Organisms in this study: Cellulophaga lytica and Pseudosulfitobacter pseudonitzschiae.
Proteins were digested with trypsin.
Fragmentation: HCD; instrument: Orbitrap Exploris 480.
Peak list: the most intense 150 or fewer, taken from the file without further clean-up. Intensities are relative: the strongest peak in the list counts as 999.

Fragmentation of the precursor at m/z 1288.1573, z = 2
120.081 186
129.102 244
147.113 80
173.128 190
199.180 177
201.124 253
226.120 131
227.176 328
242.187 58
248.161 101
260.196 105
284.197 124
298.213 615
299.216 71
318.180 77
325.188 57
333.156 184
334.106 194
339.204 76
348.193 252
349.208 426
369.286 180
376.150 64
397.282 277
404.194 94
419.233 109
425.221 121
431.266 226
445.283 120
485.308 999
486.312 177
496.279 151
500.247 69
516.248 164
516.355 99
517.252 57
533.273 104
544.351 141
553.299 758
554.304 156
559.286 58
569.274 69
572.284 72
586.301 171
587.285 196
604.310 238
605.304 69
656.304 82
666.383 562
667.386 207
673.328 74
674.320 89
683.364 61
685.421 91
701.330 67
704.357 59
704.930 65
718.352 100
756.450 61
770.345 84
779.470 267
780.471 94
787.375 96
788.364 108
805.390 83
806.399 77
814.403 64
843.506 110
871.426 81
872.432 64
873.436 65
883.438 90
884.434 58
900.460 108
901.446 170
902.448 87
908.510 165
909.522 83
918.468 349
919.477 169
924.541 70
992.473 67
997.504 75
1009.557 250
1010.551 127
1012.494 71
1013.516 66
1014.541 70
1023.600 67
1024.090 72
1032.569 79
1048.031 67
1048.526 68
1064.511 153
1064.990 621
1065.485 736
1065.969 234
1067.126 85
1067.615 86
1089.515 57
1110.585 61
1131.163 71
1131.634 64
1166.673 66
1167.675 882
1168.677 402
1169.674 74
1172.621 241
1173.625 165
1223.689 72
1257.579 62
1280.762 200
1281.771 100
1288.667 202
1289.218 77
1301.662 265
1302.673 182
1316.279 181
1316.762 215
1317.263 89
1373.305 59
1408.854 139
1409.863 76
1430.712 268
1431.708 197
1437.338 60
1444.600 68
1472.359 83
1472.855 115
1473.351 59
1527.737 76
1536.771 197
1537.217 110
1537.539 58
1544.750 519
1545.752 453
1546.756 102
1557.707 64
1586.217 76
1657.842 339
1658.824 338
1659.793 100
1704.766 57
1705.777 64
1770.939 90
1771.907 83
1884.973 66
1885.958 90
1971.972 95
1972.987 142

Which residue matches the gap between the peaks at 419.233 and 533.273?
Subtraction gives 114.040, which matches the residue mass of asparagine (N) (114.043).

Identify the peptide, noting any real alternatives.
1) TVFANASNLLNEEYTEILGFTTK (99%)

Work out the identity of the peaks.
553.299 y5+, 666.383 y6+, 1544.750 y13+, 1545.752 y13+ 13C, 349.208 y3+, 918.468 b9+, 1657.842 y14+, 227.176 internal LL, 1430.712 y12+, 779.470 y7+, 1301.662 y11+, 201.124 b2+, 348.193 b3+, 1009.557 y9+, 129.102 y1-H2O+, 1172.621 y10+, 604.310 b6+, 431.266 internal ILGF, 667.386 y6+ 13C, 1431.708 y12+ 13C, 587.285 b6-NH3+, 173.128 a2+, 120.081 immonium F, 333.156 internal FAN, 1302.673 y11+ 13C, 199.180 internal LL-CO, 586.301 b6-H2O+, 901.446 b9-NH3+, 919.477 b9+ 13C, 1173.625 y10+ 13C, 908.510 y8+, 516.248 b5-NH3+, 554.304 y5+ 13C, 496.279 y4+, 1010.551 y9+ 13C, 284.197 internal ILG, 419.233 b4+, 900.460 b9-H2O+, 788.364 b8-NH3+, 533.273 b5+, 1546.756 y13+ 13C2, 248.161 y2+, 787.375 b8-H2O+, 404.194 internal FANA, 780.471 y7+ 13C, 1770.939 y15+, 674.320 b7-NH3+, 902.448 b9-NH3+ 13C, 805.390 b8+, 147.113 y1+, 318.180 internal VFA, 806.399 b8+ 13C, 1527.737 y13-NH3+, 673.328 b7-H2O+, 1013.516 y18-NH3++, 1884.973 y16+, 517.252 b5-NH3+ 13C